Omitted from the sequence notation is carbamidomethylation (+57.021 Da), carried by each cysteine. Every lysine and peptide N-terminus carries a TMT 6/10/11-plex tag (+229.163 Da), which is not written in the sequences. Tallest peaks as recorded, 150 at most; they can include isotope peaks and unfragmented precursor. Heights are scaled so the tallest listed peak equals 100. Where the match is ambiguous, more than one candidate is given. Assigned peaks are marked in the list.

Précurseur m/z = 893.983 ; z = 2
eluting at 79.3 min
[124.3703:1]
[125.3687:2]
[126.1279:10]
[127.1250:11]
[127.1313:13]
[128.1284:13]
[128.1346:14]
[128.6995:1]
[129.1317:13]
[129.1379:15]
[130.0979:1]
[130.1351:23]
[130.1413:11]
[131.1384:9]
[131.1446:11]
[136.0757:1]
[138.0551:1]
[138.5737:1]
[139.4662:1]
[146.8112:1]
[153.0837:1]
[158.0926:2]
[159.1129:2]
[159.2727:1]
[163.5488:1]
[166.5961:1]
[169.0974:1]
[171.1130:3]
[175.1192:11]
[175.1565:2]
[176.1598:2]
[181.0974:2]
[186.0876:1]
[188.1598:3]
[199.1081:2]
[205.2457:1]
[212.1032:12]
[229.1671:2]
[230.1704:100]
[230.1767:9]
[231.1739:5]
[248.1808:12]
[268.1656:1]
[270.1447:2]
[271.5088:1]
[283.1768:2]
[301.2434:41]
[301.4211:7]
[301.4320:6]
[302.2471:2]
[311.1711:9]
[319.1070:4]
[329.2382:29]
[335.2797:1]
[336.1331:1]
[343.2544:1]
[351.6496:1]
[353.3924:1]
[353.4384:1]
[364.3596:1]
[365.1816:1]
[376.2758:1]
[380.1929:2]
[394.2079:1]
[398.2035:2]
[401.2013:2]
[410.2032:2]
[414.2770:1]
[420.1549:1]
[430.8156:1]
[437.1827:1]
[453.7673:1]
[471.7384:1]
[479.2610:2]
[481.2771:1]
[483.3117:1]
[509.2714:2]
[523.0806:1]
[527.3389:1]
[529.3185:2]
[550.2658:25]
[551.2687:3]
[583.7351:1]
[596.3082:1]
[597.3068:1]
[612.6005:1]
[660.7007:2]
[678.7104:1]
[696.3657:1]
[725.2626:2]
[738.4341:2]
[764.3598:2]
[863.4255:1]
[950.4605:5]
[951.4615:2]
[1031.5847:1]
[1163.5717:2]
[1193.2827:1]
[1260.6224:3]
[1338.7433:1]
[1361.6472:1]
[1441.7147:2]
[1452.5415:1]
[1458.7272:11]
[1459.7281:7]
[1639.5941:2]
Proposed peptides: not identified

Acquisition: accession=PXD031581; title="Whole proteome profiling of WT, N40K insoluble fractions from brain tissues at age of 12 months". The sample was obtained from Mus musculus. Conditions of this sample: run type: fraction series; material: hippocampus; time: 12 months of age; extract: RIPA-insoluble fraction (8 M urea, 2% SDS); tmt mix: wild type and N40K transgenic; fraction: 33. enzyme=trypsin. Data were collected with HCD fragmentation on Q Exactive HF.